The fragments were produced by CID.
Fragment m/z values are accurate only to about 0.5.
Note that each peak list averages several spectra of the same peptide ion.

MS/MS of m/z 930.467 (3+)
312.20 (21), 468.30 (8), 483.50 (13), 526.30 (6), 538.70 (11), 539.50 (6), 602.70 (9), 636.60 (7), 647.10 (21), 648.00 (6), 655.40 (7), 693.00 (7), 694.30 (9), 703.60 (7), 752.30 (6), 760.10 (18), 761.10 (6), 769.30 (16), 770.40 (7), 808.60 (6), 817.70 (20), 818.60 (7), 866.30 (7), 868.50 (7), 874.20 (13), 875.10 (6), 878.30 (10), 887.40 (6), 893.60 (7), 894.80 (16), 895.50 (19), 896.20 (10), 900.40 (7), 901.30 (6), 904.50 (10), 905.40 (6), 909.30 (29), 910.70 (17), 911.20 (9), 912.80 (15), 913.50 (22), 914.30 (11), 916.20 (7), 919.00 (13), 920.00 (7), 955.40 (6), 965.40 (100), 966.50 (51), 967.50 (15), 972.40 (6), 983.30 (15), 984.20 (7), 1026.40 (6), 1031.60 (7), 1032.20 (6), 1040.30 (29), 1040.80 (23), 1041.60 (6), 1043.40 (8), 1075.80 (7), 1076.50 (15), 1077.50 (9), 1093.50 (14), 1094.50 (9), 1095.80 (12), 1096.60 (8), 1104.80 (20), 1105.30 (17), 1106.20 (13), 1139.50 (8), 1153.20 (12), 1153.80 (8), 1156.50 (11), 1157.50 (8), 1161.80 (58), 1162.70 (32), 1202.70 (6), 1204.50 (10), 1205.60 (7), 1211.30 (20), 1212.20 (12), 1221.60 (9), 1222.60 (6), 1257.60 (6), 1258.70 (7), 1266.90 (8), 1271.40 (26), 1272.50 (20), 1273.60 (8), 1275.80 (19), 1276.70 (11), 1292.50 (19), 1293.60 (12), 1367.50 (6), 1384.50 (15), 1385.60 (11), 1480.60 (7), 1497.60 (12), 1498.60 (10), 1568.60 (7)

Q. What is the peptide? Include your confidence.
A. Q[Gln->pyro-Glu]KEVNENFAIDLIAQQPVNEVDHR
Confidence: 99%

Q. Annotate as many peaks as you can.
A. 312.20 y(2) +HR | 526.30 y(4) +VD | 655.40 y(5) +E | 769.30 y(6) +N | 868.50 y(7) +V | 965.40 y(8) +P | 1093.50 y(9) +Q | 1221.60 y(10) +Q | 1292.50 y(11) +A | 703.60 y(12)^2 +I | 760.10 y(13)^2 +L | 817.70 y(14)^2 +D | 874.20 y(15)^2 +I | 909.30 y(16)^2 +A | 983.30 y(17)^2 +F | 1040.30 y(18)^2 +N | 1104.80 y(19)^2 +E | 1161.80 y(20)^2 +N | 1211.30 y(21)^2 +V | 1275.80 y(22)^2 +E | 468.30 b(4) | 972.40 b(8) | 1043.40 b(9) +A | 1156.50 b(10) +I | 1271.40 b(11) +D | 1384.50 b(12) +L | 1497.60 b(13) +I | 1568.60 b(14) +A | 912.80 b(16)^2 +QQ | 752.30 y(6)-NH3 | 1076.50 y(9)-NH3 | 1204.50 y(10)-NH3 | 955.40 b(8)-NH3 | 1026.40 b(9)-NH3 | 1139.50 b(10)-NH3 | 1480.60 b(13)-NH3 | 770.40 y(6) iso1 | 966.50 y(8) iso1 | 1077.50 y(9)-NH3 iso1 | 1094.50 y(9) iso1 | 1157.50 b(10) iso1 | 1205.60 y(10)-NH3 iso1 | 1222.60 y(10) iso1 | 1272.50 b(11) iso1 | 1293.60 y(11) iso1 | 1385.60 b(12) iso1 | 1498.60 b(13) iso1

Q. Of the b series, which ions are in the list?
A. b4, b8, b9, b10, b11, b12, b13, b14 and b16.

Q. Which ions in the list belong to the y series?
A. y2, y4, y5, y6, y7, y8, y9, y10, y11, y12, y13, y14, y15, y16, y17, y18, y19, y20, y21 and y22.

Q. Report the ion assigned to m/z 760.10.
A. m/z 760.10 is labelled y(13)^2, which refers to the last 13 residues (LIAQQPVNEVDHR), charge 2+.